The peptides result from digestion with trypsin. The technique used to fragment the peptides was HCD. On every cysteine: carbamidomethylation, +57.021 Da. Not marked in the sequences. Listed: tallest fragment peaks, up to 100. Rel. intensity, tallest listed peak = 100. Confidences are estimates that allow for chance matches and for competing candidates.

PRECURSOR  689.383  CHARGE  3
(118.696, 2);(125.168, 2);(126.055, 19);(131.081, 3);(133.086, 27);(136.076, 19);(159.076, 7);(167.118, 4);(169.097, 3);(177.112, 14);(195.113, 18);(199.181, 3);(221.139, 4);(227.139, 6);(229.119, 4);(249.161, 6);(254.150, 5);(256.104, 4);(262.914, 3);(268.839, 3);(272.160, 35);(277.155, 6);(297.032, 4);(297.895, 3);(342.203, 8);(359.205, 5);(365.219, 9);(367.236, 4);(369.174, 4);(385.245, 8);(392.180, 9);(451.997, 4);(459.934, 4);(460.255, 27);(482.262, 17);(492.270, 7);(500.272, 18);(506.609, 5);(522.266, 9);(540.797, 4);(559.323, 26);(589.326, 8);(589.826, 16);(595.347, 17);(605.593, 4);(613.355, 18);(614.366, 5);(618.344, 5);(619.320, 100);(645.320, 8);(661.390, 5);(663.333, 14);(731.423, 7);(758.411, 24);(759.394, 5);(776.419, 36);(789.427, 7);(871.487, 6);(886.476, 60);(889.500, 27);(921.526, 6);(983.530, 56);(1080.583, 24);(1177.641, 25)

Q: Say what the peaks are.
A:
359.205,y3 +SPR
522.266,y4 +Y
619.320,y5 +P
789.427,y7 +AV
886.476,y8 +P
983.530,y9 +P
492.270,y9++
1080.583,y10 +P
540.797,y10++
1177.641,y11 +P
589.326,y11++
159.076,b2 +SA
272.160,b3 +I
385.245,b4 +L
500.272,b5 +D
613.355,b6 +L
776.419,b7 +Y
889.500,b8 +I
254.150,b3-H2O
367.236,b4-H2O
482.262,b5-H2O
595.347,b6-H2O
758.411,b7-H2O
871.487,b8-H2O
131.081,a2
167.118,internal PP-CO
169.097,internal PA
195.113,internal PP
229.119,internal LD
249.161,internal LY-CO
277.155,internal LY
342.203,internal ILD
365.219,internal PPAV
392.180,internal DLY
460.255,internal PPPPA
559.323,internal PPPPAV
136.076,immonium Y

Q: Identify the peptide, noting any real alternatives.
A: SAILDLYIPPPPAVPYSPR (confidence 99%)